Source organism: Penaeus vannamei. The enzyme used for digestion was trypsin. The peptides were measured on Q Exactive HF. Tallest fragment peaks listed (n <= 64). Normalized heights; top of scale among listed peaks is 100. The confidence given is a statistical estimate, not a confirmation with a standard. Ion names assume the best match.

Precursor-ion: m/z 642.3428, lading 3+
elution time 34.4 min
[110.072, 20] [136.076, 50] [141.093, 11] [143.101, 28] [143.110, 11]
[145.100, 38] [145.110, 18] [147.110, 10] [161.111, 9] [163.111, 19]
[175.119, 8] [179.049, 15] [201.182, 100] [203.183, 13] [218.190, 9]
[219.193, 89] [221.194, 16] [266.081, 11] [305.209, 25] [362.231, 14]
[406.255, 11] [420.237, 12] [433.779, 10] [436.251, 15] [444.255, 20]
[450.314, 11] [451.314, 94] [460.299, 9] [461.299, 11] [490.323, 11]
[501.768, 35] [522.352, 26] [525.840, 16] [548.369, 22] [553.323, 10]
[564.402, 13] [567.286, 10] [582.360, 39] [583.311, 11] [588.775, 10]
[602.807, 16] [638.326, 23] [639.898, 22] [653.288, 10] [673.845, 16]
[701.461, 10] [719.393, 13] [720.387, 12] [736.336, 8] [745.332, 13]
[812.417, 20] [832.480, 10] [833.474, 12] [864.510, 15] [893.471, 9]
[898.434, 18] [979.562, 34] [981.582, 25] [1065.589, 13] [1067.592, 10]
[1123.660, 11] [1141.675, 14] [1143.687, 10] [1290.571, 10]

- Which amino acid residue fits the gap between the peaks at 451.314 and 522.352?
  The two peaks differ by 71.038; this matches alanine (A), residue mass 71.037.

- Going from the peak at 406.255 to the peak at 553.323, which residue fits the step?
  The distance between the peaks is 147.068, which fits the residue mass of phenylalanine (F), 147.068.

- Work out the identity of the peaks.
  - 451.314: y1 +K[+304.2054]
- 522.352: y2 +A
- 864.510: y6
- 406.255: b1 +[+304.2054]-T
- 553.323: b2 +F
- 898.434: b5 +C[+57.0215]QG
- 1290.571: b9
- 136.076: immonium Y
- 305.209: cleaved tag

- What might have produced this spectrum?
  - [+304.2054]-TFC[+57.0215]QGYGGDLAK[+304.2054]: confident